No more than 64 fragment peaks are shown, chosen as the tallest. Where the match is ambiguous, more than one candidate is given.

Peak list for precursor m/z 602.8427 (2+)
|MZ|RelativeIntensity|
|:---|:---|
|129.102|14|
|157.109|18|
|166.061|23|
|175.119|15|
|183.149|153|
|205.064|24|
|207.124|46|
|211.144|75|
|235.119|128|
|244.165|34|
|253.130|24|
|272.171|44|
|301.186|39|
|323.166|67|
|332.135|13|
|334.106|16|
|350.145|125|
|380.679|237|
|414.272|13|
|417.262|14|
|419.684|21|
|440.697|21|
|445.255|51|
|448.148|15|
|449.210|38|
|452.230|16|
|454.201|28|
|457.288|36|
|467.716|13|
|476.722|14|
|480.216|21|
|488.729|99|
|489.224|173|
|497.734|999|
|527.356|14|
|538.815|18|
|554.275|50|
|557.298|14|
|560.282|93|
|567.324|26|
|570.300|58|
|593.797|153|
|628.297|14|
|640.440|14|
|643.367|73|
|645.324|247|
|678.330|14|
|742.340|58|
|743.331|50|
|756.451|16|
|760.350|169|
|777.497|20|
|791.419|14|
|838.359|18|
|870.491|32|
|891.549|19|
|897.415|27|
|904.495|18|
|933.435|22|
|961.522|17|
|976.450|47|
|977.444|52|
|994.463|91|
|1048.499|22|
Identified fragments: 301.186 y3 | 244.165 y2 | 567.324 y11++ | 777.497 y7 | 891.549 y8 | 904.495 b9 | 538.815 y10++ | 961.522 b10 | 678.330 b7 | 640.440 y6 | 791.419 b8 | 527.356 y5 | 129.102 y1-H2O | 414.272 y4
Call: AGGQNHILLGPK
Probability correct: 90%
Lower-ranked matches: none
Chemical formula: C53H89N17O15
Calculated monoisotopic mass: 1203.6724 Da
Intensity explained: 7%
Backbone bonds with an ion: 9 of 11
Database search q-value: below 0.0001
Neutral mass: 1203.671 Da
Order not shown by the fragments: G3-Q4, P11-K12
Likely also present: M(+15.99)GENIWGRPK (2+), giving 205.064 b2 | 334.106 b3 | 448.148 b4 | 457.288 y4 | 643.367 y5 | 756.451 y6 | 870.491 y7

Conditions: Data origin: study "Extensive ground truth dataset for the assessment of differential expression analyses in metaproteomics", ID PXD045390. Cleaved with trypsin. Instrument used: Orbitrap Exploris 480. Fragmentation used: HCD.